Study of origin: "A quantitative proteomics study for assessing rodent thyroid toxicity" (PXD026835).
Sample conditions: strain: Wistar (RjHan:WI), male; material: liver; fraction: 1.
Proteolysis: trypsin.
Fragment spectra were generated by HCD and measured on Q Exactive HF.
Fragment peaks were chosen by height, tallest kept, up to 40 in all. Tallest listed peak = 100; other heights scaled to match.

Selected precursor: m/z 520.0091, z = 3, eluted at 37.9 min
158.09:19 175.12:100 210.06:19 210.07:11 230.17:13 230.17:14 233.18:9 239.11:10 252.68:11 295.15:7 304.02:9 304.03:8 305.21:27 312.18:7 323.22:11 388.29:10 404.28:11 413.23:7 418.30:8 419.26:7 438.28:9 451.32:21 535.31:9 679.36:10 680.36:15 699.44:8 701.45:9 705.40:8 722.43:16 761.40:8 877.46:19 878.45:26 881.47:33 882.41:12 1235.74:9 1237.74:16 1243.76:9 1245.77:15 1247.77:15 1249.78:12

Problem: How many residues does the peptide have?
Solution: 8 amino acid residues.

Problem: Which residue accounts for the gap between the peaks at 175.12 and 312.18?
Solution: The gap equals 137.06 and corresponds to histidine (H), which has a residue mass of 137.06.

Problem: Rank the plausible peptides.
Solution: [+304.2071]-VK[+304.2071]PLSIHR, probability 98%

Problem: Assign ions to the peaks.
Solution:
| m/z | ion |
|---|---|
| 175.12 | y_1 |
| 312.18 | y_2 |
| 722.43 | y_6 |
| 404.28 | b_1 |
| 158.09 | y_1-17 |
| 295.15 | y_2-17 |
| 705.40 | y_6-17 |
| 305.21 | whole tag |